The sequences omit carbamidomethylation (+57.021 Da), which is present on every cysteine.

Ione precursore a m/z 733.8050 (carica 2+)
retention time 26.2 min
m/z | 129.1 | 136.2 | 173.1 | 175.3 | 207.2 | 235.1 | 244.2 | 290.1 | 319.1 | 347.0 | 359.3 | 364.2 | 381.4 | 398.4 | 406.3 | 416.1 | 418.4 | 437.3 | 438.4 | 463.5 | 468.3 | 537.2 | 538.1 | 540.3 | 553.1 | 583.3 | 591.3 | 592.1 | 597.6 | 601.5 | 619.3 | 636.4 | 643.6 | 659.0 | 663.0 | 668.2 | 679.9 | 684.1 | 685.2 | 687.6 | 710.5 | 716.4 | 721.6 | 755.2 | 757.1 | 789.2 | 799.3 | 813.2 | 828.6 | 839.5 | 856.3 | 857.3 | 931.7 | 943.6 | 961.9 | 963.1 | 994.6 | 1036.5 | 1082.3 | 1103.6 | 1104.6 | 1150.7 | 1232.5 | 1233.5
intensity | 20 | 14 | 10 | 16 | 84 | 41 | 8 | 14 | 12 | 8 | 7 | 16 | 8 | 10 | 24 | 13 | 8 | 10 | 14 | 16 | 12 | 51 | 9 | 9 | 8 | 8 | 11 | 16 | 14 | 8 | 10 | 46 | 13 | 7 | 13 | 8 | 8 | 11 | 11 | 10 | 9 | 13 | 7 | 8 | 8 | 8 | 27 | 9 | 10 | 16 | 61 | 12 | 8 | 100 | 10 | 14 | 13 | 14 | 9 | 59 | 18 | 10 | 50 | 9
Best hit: SFECSGYVMSGSR (99%)
Theoretical neutral mass: 1465.5966 Da | Error: -0.8 ppm | Cleavages seen: 10 of 12 | Termini: one end was not made by the enzyme | Order not fixed by the main ion series: S1-F2, G11-S12
Peak assignments:
Imm-Y	136.2
y1	175.3
a2	207.2
b2	235.1
y2-H2O	244.2
y3	319.1
b3	364.2
y4	406.3
y5	537.2
y5 isotope	538.1
a5	583.3
y6-NH3	619.3
y6	636.4
b6	668.2
y7	799.3
b7-H2O	813.2
y8	856.3
y8 isotope	857.3
y9	943.6
y10	1103.6
y10 isotope	1104.6
y11	1232.5
y11 isotope	1233.5

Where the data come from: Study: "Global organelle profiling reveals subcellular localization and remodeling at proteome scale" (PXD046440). The study covers Homo sapiens and Human coronavirus OC43. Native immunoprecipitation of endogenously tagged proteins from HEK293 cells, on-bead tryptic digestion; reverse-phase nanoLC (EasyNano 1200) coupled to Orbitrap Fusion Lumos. The sample: strain: HEK293; material: cells. The digesting enzyme was trypsin. Recorded with HCD fragmentation (instrument: Orbitrap Fusion Lumos). Fragment tolerance: 0.5 m/z.